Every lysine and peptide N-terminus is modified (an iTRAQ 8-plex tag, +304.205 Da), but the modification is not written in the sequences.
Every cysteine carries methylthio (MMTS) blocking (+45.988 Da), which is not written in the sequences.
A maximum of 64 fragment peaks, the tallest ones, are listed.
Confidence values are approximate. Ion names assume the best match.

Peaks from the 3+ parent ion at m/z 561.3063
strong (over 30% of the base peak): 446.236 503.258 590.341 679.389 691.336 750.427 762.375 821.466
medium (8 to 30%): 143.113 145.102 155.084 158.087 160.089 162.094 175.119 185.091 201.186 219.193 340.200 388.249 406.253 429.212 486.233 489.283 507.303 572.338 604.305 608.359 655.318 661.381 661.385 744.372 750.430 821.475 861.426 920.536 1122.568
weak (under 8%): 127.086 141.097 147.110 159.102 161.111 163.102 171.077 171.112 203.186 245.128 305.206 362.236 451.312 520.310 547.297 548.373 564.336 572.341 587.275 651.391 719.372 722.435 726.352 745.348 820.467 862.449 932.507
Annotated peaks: y1 +R = 175.12 | y4 +PSS = 446.24 | y5 +G = 503.26 | y6 +T = 604.31 | y7 +S = 691.34 | y8 +A = 762.38 | b2 +TT = 507.30 | b3 +T = 608.36 | b4 +A = 679.39 | b5 +A = 750.43 | b6 +A = 821.47 | b7 +V = 920.54 | y4-NH3 = 429.21 | y5-NH3 = 486.23 | y6-NH3 = 587.28 | y8-NH3 = 745.35 | b3-H2O = 590.34 | b4-H2O = 661.38 | a5 = 722.44 | internal-AV = 171.11 | internal-PS = 185.09
Proposed peptide: TTTAAAVASTGPSSR
Assignment confidence: high
Elemental formula: C62[13C]7H120N21[15N]O26
Mass error: +1.3 ppm
Matched intensity: 58%
Bonds covered: 11 of 14
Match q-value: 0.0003
Source protein: Microtubule-associated protein 4 (MAP4, P27816)
Observed mass: 1680.897 Da

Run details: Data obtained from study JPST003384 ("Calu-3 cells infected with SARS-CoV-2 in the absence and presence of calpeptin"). The material is from Homo sapiens. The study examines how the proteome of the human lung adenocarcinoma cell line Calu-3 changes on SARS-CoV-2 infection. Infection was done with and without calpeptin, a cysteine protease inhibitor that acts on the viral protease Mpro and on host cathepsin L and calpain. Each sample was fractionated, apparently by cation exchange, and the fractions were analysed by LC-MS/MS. Experimental condition: strain: Calu-3; material: cells. Peptides were generated by digestion with trypsin. Run on TripleTOF 5600.